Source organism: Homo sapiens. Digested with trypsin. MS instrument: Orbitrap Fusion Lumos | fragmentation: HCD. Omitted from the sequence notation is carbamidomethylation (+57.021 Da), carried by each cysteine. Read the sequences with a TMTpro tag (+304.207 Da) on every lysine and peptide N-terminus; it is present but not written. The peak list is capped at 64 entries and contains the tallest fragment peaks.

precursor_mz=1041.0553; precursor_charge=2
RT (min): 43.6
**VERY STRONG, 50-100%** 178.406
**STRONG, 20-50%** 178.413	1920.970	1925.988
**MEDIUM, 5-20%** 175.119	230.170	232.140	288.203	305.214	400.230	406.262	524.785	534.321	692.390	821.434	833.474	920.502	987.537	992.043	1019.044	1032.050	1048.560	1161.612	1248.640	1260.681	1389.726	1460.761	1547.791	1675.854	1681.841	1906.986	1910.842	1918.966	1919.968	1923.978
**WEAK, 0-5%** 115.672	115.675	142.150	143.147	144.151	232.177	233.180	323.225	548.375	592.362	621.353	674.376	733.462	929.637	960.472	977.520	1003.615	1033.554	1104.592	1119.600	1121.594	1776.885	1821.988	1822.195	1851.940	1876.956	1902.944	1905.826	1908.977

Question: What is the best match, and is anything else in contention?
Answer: TQSAEVGAAETTLTELR
Posterior probability: 0.99

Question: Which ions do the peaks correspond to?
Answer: [(175.119, "y1+"), (288.203, "y2+"), (305.214, "whole tag"), (406.262, "b1+"), (534.321, "b2+"), (621.353, "b3+"), (674.376, "b4-H2O+"), (692.390, "b4+"), (821.434, "b5+"), (833.474, "y7+"), (920.502, "b6+"), (977.520, "b7+"), (1032.050, "precursor-H2O++"), (1033.554, "y9+"), (1048.560, "b8+"), (1104.592, "y10+"), (1119.600, "b9+"), (1161.612, "y11+"), (1248.640, "b10+"), (1260.681, "y12+"), (1389.726, "y13+"), (1460.761, "y14+"), (1547.791, "y15+"), (1675.854, "y16+"), (1776.885, "b15-NH3+"), (1906.986, "b16+")]

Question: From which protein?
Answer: Keratin, type I cytoskeletal 18 (KRT18, P05783), residues 284 to 300.

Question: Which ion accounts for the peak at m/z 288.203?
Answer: Peak m/z 288.203 -> y2+: the last 2 residues (LR), charge 1+.

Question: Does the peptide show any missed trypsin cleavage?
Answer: There are none.

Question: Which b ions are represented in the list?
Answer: b1, b2, b3, b4, b5, b6, b7, b8, b9, b10 and b16.